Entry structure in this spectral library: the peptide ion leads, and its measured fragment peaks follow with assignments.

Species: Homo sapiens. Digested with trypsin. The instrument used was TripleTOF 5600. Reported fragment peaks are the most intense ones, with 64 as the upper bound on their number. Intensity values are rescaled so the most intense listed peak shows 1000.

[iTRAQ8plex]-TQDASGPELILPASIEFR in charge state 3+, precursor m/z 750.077
141.103 Th / 92 "int(PA-CO)"
159.095 Th / 51
169.099 Th / 39 "int(PA)"
175.119 Th / 55 "y1"
199.108 Th / 39 "int(PE-CO)"
201.184 Th / 63
219.191 Th / 36
227.104 Th / 156 "int(PE)"
256.131 Th / 85 "int(PAS)"
284.127 Th / 84 "int(GPE)"
305.220 Th / 29
322.189 Th / 90 "y2"
323.208 Th / 78
340.188 Th / 34 "int(PEL)"
351.206 Th / 45
406.256 Th / 40 "b1"
410.224 Th / 48 "y7 2+"
418.295 Th / 43
451.231 Th / 32 "y3"
451.317 Th / 135
484.249 Th / 24
498.252 Th / 24 "int(PASIE)"
522.345 Th / 30
533.320 Th / 29
534.306 Th / 30
548.366 Th / 96
645.427 Th / 137
647.362 Th / 29
649.349 Th / 120 "b3"
651.346 Th / 100 "y5"
720.382 Th / 82 "b4"
722.387 Th / 103 "y6"
789.405 Th / 49 "b5-H2O"
807.416 Th / 114 "b5"
819.433 Th / 1000 "y7"
844.454 Th / 10
845.432 Th / 24
846.422 Th / 72 "b6-H2O"
862.463 Th / 60
863.426 Th / 29
864.433 Th / 203 "b6"
915.528 Th / 20
932.515 Th / 203 "y8"
961.536 Th / 31
962.483 Th / 13
1045.604 Th / 86 "y9"
1062.481 Th / 12
1072.535 Th / 15 "b8-H2O"
1089.532 Th / 27
1090.536 Th / 284 "b8"
1090.542 Th / 30
1158.695 Th / 11 "y10"
1176.604 Th / 11
1203.615 Th / 96 "b9"
1316.703 Th / 15 "b10"
1429.768 Th / 13 "b11"
Confidence: 0.99

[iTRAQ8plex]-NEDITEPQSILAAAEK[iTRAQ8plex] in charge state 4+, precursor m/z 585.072
102.057 Th / 119
141.095 Th / 123
143.102 Th / 253
145.107 Th / 211
147.109 Th / 145
149.117 Th / 75
153.111 Th / 70
163.110 Th / 59
187.105 Th / 64
198.086 Th / 75 "int(QS-H2O)"
201.124 Th / 140 "int(SI)"
201.182 Th / 502
203.184 Th / 170
205.188 Th / 120
213.087 Th / 64 "int(TE-H2O)"
215.117 Th / 71
216.097 Th / 70 "int(QS)"
219.196 Th / 292
221.193 Th / 86
223.200 Th / 59
226.118 Th / 400 "int(PQ)"
227.113 Th / 80
229.117 Th / 62 "int(DI)"
231.095 Th / 62 "int(TE)"
295.141 Th / 360 "int(PQS-H2O)"
304.164 Th / 65
305.211 Th / 195 "whole tag"
313.151 Th / 199 "int(PQS)"
342.136 Th / 86
344.158 Th / 70
404.280 Th / 77
408.226 Th / 127
418.293 Th / 129
419.258 Th / 345 "b1"
426.238 Th / 103
433.204 Th / 59
434.257 Th / 130
451.316 Th / 796 "y1"
520.299 Th / 92 "a2"
532.263 Th / 74
539.310 Th / 64
548.296 Th / 258 "b2"
550.380 Th / 70
562.340 Th / 136 "y2-H2O"
564.391 Th / 74
580.355 Th / 289 "y2"
590.343 Th / 133
610.358 Th / 96
633.322 Th / 66
646.295 Th / 79 "b3-NH3"
646.407 Th / 111
651.393 Th / 262 "y3"
663.322 Th / 1000 "b3"
722.431 Th / 184 "y4"
748.426 Th / 83
776.405 Th / 214 "b4"
778.415 Th / 83
793.467 Th / 157 "y5"
859.442 Th / 130 "b5-H2O"
876.451 Th / 64
877.441 Th / 96
906.547 Th / 104 "y6"
1006.464 Th / 73
1006.521 Th / 203
Confidence: 0.99

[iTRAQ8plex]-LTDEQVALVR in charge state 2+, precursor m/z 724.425
141.098 Th / 39
143.102 Th / 142
145.106 Th / 113
147.109 Th / 45
158.091 Th / 65 "y1-NH3"
175.118 Th / 114 "y1"
199.108 Th / 84
201.182 Th / 290
203.185 Th / 94
205.187 Th / 33
219.195 Th / 170
221.193 Th / 32
226.088 Th / 39
227.102 Th / 117
228.109 Th / 45
241.090 Th / 52
258.108 Th / 78
305.212 Th / 142 "whole tag"
373.136 Th / 32
374.172 Th / 78
390.317 Th / 32
418.293 Th / 347 "b1"
428.226 Th / 47
451.316 Th / 368
473.239 Th / 36
546.356 Th / 138
550.385 Th / 91
634.368 Th / 65 "b3"
644.285 Th / 32
644.502 Th / 32
675.388 Th / 58
676.412 Th / 33
685.442 Th / 52 "y6"
697.443 Th / 151
763.411 Th / 39 "b4"
804.443 Th / 65
805.452 Th / 104
814.486 Th / 111 "y7"
826.496 Th / 53
891.475 Th / 45 "b5"
918.512 Th / 26
923.541 Th / 106
923.561 Th / 157
929.538 Th / 32
930.509 Th / 45
932.538 Th / 26
1030.557 Th / 176 "y9"
1030.637 Th / 28
1061.582 Th / 33 "b7"
1062.565 Th / 45
1143.511 Th / 26
1143.643 Th / 266
1144.610 Th / 54
1144.697 Th / 41
1144.768 Th / 26
1175.592 Th / 42
1229.648 Th / 65
1246.615 Th / 32
1246.627 Th / 125
1247.653 Th / 39
1248.625 Th / 32
1286.743 Th / 39
1429.820 Th / 32
1447.846 Th / 1000 "prec"
Confidence: 0.99